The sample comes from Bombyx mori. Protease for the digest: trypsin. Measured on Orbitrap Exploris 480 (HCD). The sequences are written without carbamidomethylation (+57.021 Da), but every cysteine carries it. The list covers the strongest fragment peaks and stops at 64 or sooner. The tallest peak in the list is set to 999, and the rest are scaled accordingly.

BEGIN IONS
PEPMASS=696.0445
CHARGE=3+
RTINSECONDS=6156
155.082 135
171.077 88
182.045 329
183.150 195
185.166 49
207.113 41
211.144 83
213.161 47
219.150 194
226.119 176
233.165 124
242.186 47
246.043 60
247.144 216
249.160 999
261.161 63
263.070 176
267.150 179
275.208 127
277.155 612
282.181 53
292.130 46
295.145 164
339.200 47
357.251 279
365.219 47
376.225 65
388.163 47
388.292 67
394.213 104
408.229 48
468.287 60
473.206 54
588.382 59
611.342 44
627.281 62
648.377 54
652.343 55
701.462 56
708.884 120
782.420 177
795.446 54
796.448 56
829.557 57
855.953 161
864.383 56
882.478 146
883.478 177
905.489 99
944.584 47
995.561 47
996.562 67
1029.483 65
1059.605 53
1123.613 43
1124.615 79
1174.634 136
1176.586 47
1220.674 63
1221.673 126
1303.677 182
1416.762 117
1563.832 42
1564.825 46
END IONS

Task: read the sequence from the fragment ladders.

The precursor sits at m/z 696.0445 with charge 3+, so the neutral mass is 2085.112 Da.

y ladder, starting at 19.018 for water plus a proton, read from the C-terminus:
y2 275.208: +256.190 = tentatively K + K
y3 388.292: +113.084 = L/I
y? 701.462: +313.170 = a stretch of undetermined residues
y? 829.557: +128.095 = K
y? 944.584: +115.027 = D
y? 1059.605: +115.021 = D
y? 1174.634: +115.029 = D
y? 1303.677: +129.043 = E
y? 1416.762: +113.085 = L/I
y? 1563.832: +147.070 = F
Beyond the last y ion, up to the whole peptide (MH+): 522.29 = a stretch of undetermined residues

Start at 1.007 (a proton) and follow the b series from the N-terminus:
b2 277.155: +276.148 = possibly L/I + Y
b3 376.225: +99.070 = V

b 376.225 plus y 1563.832 differs from the neutral mass plus two protons by 147.07 = F

Putting the steps together: [gap 276.148]VFFLEDDDK[gap 313.170]L[gap 256.190]. This is not a full sequence. I and L are not distinguished.

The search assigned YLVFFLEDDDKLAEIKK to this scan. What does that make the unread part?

Gap 276.148 -> YL (276.147)
Gap 313.170 -> LAE (313.164)
Gap 256.190 -> KK (256.190)
Whole peptide: calculated 2085.103 Da, measured 2085.112.

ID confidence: 0.99
Peak annotations: 185.166 = int(LV-CO), 213.161 = int(LV), 219.150 = int(VF-CO), 233.165 = int(FL-CO), 242.186 = int(KL), 247.144 = int(VF), 249.160 = a2, 261.161 = int(FL), 267.150 = int(FF-CO), 275.208 = y2, 277.155 = b2, 295.145 = int(FF), 376.225 = b3, 388.292 = y3, 394.213 = int(VFF), 408.229 = int(FFL), 652.343 = y11++, 701.462 = y6, 708.884 = y12++, 782.420 = y13++, 829.557 = y7, 855.953 = y14++, 905.489 = y15++, 944.584 = y8, 1059.605 = y9, 1174.634 = y10, 1303.677 = y11, 1416.762 = y12, 1563.832 = y13, 1564.825 = y13 13C
Probable second peptide in the scan: DM[Oxidation]PIATM[Oxidation]APGALSFYQPLK (3+), giving 263.070 = b2, 357.251 = y3, 473.206 = b4, 648.377 = y5, 795.446 = y6, 882.478 = y7, 995.561 = y8, 1123.613 = y10, 1220.674 = y11